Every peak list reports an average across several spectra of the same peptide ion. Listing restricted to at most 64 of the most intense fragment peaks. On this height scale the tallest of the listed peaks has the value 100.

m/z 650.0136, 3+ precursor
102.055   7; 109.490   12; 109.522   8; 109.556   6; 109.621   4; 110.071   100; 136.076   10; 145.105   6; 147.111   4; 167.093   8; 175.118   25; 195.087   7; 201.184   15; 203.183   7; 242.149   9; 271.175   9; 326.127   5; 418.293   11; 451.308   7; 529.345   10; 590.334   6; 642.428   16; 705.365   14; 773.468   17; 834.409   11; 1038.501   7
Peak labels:
y1 175.118
y5 529.345
y6 642.428
y7 773.468
b1 418.293
b3 590.334
b4 705.365
b5 834.409
b7 1038.501
y2-NH3 271.175
internal GH-CO 167.093
internal GH 195.087
internal LAG 242.149
internal GHM 326.127
Imm-E 102.055
Imm-H 110.071
Possible sequences: {"(+304.21)-LGDDEFGHMLAGILR": "high, 99%"}
Residues the ladder does not order: G2-D3, F6-G7, A11-L14

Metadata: Species: Arabidopsis thaliana. Peptides were fragmented with HCD.